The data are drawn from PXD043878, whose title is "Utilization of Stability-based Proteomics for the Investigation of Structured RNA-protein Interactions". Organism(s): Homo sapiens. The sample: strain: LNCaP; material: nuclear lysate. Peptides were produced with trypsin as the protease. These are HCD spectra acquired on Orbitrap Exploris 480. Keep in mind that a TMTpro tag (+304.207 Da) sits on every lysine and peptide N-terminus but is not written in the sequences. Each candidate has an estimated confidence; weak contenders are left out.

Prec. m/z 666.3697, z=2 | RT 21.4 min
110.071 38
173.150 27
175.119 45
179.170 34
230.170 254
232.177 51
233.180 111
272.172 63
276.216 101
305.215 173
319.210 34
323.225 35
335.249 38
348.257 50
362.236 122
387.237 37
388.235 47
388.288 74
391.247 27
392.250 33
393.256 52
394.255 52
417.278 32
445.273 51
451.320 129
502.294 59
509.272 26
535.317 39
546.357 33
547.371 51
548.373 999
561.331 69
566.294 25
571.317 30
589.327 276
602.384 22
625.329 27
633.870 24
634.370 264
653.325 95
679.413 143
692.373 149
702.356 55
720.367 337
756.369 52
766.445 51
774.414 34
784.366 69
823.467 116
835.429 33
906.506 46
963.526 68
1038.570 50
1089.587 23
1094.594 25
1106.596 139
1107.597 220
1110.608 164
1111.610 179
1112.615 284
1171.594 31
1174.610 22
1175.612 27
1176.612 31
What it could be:
* GM(+15.99)GSMPK (confident)
Modifications: oxidation on M2
Mass error: +1.1 ppm
Intensity explained: 50%
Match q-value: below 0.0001
Organism: Homo sapiens
Order not shown by the fragments: none
Fragment ions: {"y2": 548.373, "b5-CH4SO": 720.367, "b4-CH4SO": 589.327, "parent-CH4SO^2": 634.370, "cleaved tag": 305.215, "y3": 679.413, "y1": 451.320, "b1": 362.236, "y5": 823.467, "b4": 653.325, "b5": 784.366, "b3-CH4SO": 502.294, "a5": 756.369, "y4": 766.445, "b2-CH4SO": 445.273, "y6-CH4SO": 906.506, "a4": 625.329, "b2": 509.272, "b3": 566.294}